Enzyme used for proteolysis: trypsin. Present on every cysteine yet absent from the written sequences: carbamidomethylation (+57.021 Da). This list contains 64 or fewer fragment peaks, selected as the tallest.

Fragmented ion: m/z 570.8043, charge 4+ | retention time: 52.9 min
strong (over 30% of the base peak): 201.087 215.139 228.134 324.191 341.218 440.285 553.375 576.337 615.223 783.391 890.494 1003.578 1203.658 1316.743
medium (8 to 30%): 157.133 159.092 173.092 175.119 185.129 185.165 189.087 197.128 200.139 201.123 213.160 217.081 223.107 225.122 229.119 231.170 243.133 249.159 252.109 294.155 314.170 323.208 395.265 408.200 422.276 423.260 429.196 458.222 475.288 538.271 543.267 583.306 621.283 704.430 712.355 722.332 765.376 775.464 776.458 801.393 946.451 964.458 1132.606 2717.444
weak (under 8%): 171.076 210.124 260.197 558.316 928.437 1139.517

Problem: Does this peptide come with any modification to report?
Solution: No.

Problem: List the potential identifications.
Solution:
1. ELTKEEAYIAELDAKTGASLK [0.99]

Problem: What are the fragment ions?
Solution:
m/z 157.133: IA-CO internal
m/z 173.092: EA-CO internal
m/z 185.129: IA internal
m/z 200.139: AK internal
m/z 201.087: EA internal
m/z 201.123: y4-NH3++
m/z 215.139: a2
m/z 225.122: b2-H2O
m/z 229.119: LD internal
m/z 243.133: b2
m/z 260.197: y2
m/z 314.170: IAE internal
m/z 429.196: AELD internal
m/z 458.222: KEEA internal
m/z 475.288: y5
m/z 558.316: y6-H2O
m/z 576.337: y6
m/z 583.306: b5-H2O
m/z 704.430: y7
m/z 712.355: b6-H2O
m/z 775.464: y8
m/z 783.391: b7-H2O
m/z 801.393: b7
m/z 890.494: y9
m/z 946.451: b8-H2O
m/z 964.458: b8
m/z 1003.578: y10
m/z 1132.606: y11
m/z 1203.658: y12
m/z 1316.743: y13

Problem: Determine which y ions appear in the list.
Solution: y2, y5, y6, y7, y8, y9, y10, y11, y12 and y13.

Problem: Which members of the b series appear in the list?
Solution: b2, b7 and b8.